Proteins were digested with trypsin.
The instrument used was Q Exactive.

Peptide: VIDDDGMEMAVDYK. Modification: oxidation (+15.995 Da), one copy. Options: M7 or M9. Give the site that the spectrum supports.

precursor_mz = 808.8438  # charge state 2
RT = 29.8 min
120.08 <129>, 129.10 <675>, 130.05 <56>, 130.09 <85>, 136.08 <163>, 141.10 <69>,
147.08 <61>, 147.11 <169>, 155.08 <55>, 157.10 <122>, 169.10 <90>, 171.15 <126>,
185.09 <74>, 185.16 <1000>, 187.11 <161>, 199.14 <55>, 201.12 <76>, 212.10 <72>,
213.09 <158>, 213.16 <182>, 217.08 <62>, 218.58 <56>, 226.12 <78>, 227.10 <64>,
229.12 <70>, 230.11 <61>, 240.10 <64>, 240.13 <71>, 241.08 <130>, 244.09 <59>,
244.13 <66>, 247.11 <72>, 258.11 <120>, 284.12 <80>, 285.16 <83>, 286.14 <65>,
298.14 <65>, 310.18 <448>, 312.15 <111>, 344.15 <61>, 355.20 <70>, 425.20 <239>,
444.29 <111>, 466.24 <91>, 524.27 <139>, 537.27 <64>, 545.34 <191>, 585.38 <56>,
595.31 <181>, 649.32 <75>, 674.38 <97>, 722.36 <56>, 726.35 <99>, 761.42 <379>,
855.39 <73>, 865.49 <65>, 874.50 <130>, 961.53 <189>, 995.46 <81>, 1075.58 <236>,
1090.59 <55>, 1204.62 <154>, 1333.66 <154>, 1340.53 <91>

Ion(s) y6 at 726.35 and y7 at 855.39: match for M7, no match for M9. The modification is on M7: VIDDDGM[Oxidation]EMAVDYK.

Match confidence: confident
Annotated peaks:
ion	m/z
y1-H2O	129.10
y1-NH3	130.09
immonium Y	136.08
y1	147.11
a2	185.16
b2	213.16
int. AVD	286.14
y2	310.18
y3	425.20
y4	524.27
y5	595.31
y6	726.35
y7	855.39
y9-CH4SO	995.46
y12-CH4SO	1340.53